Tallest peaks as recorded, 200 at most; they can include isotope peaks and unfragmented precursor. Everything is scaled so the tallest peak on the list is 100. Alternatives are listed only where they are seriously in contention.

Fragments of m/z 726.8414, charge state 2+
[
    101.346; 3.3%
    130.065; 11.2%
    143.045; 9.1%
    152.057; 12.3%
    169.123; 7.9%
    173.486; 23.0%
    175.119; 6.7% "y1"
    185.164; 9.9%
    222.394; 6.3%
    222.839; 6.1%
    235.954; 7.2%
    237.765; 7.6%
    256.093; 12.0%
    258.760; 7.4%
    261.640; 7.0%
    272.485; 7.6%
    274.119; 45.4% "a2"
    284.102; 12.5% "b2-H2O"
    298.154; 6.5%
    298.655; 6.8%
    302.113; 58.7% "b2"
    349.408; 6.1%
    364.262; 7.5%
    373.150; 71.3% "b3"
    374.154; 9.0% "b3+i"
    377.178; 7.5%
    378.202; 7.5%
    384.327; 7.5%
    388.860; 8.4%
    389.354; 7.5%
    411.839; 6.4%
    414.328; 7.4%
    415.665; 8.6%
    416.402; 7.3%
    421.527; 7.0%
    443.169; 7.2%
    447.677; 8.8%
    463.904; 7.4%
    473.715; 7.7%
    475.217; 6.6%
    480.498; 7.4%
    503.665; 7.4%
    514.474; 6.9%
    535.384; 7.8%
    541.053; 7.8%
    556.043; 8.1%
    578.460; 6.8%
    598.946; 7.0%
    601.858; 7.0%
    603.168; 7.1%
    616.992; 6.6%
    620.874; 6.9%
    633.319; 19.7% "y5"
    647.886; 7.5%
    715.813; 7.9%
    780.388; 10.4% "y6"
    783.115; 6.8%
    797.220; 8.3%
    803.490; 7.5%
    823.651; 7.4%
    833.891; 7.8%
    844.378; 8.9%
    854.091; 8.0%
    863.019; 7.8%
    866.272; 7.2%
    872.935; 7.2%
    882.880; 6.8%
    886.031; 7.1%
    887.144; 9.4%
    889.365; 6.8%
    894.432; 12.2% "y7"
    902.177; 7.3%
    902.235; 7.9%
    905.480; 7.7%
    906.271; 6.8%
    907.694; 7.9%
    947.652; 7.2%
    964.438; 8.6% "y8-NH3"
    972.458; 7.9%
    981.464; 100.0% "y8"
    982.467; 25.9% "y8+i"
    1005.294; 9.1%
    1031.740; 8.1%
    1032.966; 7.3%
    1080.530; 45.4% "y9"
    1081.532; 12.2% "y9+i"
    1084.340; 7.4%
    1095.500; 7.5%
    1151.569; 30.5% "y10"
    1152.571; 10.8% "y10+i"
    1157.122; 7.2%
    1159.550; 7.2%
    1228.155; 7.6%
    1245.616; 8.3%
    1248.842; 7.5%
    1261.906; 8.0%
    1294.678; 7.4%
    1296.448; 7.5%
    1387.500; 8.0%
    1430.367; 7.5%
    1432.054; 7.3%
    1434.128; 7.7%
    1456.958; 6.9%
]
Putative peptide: DWAVSNFSELER
Match probability: 99%
Elemental formula: C64H93N17O22
Theoretical neutral mass: 1451.6681 Da
Explained intensity: 41%
Bond coverage: 7 of 11
Protein match: G domain-containing protein (CHLRE_14g616600v5, A0A2K3CXP1)
Protein positions: 659-670
Species: Chlamydomonas reinhardtii
Measured neutral mass: 1451.668 Da

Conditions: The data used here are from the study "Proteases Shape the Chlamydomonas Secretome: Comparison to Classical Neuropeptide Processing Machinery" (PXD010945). Organism: Chlamydomonas reinhardtii. Conditions of this sample: material: soluble secretome of mating gametes; extract: SDS-PAGE gel slice, tryptic digest. Digestion protease: trypsin. What were the spectra measured on? Orbitrap Fusion.